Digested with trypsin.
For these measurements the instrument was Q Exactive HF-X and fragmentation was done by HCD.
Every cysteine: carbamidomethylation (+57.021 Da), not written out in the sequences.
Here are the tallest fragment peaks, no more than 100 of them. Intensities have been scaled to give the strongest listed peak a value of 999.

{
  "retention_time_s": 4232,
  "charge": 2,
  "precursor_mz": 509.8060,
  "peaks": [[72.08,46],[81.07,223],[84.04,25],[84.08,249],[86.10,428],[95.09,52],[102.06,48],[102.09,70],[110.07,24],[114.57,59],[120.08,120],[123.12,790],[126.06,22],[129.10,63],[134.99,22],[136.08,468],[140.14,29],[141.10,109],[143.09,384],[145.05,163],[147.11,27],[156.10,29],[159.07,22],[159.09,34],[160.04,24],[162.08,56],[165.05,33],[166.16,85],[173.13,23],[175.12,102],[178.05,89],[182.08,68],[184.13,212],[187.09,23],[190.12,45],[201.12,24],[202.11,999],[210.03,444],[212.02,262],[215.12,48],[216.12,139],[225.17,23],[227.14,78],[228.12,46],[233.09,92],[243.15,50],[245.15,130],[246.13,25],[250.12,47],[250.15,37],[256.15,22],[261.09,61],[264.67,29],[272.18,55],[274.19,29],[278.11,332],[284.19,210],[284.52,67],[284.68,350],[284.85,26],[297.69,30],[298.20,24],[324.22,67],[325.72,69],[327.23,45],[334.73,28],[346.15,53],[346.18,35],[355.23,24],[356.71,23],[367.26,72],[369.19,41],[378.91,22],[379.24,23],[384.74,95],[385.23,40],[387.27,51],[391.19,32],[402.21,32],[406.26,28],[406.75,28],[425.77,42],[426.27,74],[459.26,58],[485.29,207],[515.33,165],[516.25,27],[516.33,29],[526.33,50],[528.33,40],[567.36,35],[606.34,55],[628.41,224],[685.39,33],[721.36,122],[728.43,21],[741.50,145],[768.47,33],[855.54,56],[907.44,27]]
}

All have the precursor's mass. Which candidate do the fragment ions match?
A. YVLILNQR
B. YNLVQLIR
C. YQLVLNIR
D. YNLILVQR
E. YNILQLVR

Candidate E. Matched b and y fragment ions: 2 for A, 6 for B, 3 for C, 7 for D and 9 for E.

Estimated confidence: almost certain
Labelled peaks:
  72.08 immonium V
  84.04 immonium Q-NH3
  86.10 immonium L/I
  136.08 immonium Y
  175.12 y1
  250.12 a2
  261.09 b2-NH3
  274.19 y2
  278.11 b2
  355.23 internal ILQ
  387.27 y3
  391.19 b3
  515.33 y4
  628.41 y5
  741.50 y6
  855.54 y7
Apparently also in the isolation window: LWDFGLNR, charge 2, m/z 510.77; its peaks: y4 459.26, y5 606.34, y6 721.36, y7 907.44